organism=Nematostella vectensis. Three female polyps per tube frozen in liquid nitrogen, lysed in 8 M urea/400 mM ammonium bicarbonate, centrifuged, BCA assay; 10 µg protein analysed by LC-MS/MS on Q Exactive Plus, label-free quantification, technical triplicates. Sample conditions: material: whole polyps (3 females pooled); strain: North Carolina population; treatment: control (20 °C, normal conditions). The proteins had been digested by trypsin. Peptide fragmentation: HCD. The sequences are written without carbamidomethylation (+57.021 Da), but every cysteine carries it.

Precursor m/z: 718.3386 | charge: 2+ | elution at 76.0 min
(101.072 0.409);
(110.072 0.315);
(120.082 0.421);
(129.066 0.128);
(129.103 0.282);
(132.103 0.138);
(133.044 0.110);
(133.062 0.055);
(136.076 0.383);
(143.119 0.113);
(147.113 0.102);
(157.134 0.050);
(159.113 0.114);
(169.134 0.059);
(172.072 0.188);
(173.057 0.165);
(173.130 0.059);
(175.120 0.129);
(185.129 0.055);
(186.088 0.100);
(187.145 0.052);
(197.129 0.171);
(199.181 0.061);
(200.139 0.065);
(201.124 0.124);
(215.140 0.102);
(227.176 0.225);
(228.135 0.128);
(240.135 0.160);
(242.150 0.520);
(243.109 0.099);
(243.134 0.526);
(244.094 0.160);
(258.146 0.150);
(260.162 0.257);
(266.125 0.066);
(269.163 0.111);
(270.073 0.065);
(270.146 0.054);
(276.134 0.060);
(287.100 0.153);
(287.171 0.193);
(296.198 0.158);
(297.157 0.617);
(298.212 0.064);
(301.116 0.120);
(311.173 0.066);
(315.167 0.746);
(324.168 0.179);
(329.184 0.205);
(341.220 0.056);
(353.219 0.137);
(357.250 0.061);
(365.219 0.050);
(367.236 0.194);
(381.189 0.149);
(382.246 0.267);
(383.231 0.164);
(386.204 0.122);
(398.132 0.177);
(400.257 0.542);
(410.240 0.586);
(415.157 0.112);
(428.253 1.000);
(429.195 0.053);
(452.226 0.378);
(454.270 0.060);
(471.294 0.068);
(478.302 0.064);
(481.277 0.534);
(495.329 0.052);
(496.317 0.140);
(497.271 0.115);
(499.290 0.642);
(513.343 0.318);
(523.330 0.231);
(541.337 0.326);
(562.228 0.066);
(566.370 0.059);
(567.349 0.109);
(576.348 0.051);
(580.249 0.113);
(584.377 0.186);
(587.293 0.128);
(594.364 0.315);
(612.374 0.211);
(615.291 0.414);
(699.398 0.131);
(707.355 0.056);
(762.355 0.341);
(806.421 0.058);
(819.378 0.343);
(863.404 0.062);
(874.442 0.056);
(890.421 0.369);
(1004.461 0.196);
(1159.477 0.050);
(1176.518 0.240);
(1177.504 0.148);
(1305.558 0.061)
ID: SVHGAYFGANGDQL - very strong, 99%
Mods: none
Theoretical neutral mass: 1434.6528 Da
Error: +6.9 ppm
Intensity explained: 34%
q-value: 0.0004
Taxon: Nematostella vectensis
Observed mass: 1434.663 Da
Order not shown by the fragments: S1-H3, G11-D12
Peak assignments:
| m/z | ion |
|---|---|
| 132.103 | y1 |
| 260.162 | y2 |
| 324.168 | b3 |
| 381.189 | b4 |
| 452.226 | b5 |
| 615.291 | b6 |
| 762.355 | b7 |
| 819.378 | b8 |
| 890.421 | b9 |
| 1004.461 | b10 |
| 1176.518 | b12 |
| 242.150 | y2-H2O |
| 243.134 | y2-NH3 |
| 1159.477 | b12-NH3 |
| 580.249 | b12-NH3++ |
| 159.113 | a2 |
| 587.293 | a6 |
| 243.109 | internal GAN |
| 266.125 | internal HGA |
| 276.134 | internal FGA |
| 287.100 | internal NGD |
| 301.116 | internal GDQ |
| 415.157 | internal NGDQ |
| 101.072 | immonium Q |
| 110.072 | immonium H |
| 120.082 | immonium F |
| 136.076 | immonium Y |